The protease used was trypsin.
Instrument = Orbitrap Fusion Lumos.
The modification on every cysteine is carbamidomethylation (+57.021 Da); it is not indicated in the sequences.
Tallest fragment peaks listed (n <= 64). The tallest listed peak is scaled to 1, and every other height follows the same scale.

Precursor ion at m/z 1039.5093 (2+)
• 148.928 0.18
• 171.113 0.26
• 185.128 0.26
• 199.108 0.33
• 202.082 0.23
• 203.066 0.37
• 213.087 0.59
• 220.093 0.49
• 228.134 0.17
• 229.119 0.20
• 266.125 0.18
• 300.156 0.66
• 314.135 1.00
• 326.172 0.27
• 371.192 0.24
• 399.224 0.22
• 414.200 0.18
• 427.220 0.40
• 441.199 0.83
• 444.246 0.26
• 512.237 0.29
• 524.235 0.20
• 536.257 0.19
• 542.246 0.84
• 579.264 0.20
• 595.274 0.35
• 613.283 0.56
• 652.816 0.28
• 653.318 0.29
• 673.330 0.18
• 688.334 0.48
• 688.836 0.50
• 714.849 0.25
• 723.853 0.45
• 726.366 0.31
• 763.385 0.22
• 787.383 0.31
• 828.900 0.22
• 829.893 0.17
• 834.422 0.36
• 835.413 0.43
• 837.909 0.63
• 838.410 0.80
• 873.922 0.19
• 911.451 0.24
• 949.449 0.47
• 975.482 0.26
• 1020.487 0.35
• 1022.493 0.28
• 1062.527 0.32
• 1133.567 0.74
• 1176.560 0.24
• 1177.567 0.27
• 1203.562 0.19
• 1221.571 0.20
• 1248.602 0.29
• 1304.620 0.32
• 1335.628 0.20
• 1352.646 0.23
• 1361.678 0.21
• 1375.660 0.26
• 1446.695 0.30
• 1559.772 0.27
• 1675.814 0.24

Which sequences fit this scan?
TPDLDAINAQHQAALDALNS
Assignment confidence: 0.99
Not ruled out: none found

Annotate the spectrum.
171.113 a2, 185.128 internal AI, 199.108 b2, 202.082 y2-H2O, 203.066 y2-NH3, 213.087 internal PD, 220.093 y2, 228.134 internal IN, 229.119 internal DL, 266.125 internal QH, 300.156 internal LDA, 314.135 b3, 326.172 internal PDL, 371.192 internal AALD, 399.224 a4, 414.200 internal DAIN, 427.220 b4, 441.199 internal PDLD, 512.237 internal PDLDA, 524.235 b5-H2O, 542.246 b5, 595.274 b6-H2O, 613.283 b6, 652.816 b12^2+, 653.318 b12^2+ isotope, 688.334 b13^2+, 688.836 b13^2+ isotope, 714.849 b14-H2O^2+, 723.853 b14^2+, 726.366 b7, 828.900 b16-H2O^2+, 837.909 b16^2+, 838.410 b16^2+ isotope, 911.451 b9, 1176.560 b11, 1177.567 b11 isotope, 1304.620 b12, 1335.628 y13-NH3, 1352.646 y13, 1375.660 b13, 1446.695 b14, 1559.772 b15

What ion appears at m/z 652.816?
It is b12^2+ at m/z 652.816: the first 12 residues (TPDLDAINAQHQ), charge 2+.

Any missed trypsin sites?
Missed cleavages: none.